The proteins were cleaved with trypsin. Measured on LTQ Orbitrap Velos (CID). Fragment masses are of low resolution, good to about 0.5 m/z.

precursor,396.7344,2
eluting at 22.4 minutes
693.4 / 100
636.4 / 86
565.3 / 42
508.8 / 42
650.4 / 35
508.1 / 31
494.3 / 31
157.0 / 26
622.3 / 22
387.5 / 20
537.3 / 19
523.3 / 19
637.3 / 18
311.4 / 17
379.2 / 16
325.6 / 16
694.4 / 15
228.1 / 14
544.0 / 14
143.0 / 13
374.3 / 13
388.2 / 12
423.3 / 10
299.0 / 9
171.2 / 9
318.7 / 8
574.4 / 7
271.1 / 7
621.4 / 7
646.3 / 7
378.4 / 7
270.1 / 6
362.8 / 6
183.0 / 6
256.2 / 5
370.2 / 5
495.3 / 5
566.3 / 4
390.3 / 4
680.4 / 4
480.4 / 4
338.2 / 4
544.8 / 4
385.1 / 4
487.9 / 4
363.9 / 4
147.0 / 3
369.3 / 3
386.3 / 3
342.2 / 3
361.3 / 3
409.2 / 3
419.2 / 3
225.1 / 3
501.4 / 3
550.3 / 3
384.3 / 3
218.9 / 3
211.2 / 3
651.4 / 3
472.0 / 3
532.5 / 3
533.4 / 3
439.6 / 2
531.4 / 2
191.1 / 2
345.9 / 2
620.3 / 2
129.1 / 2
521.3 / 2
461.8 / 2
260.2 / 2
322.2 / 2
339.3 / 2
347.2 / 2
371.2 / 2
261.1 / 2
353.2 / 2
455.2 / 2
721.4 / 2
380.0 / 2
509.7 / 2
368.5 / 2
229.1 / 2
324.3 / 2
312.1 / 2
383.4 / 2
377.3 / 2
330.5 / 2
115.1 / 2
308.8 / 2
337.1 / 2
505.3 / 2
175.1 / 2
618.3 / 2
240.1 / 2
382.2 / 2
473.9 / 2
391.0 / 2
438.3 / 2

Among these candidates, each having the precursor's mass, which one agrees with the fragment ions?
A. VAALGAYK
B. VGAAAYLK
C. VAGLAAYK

It is B, VGAAAYLK. Totals of matched b and y ions: 8 for A, 15 for B and 9 for C.

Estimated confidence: confident, 99%
Peak labels: y1 (147.0), b2 (157.0), b3 (228.1), y2 (260.2), b4 (299.0), b5 (370.2), y3 (423.3), y4 (494.3), y4 isotope (495.3), y5 (565.3), y5 isotope (566.3), y6 (636.4), y6 isotope (637.3), b7 (646.3), y7 (693.4), y7 isotope (694.4)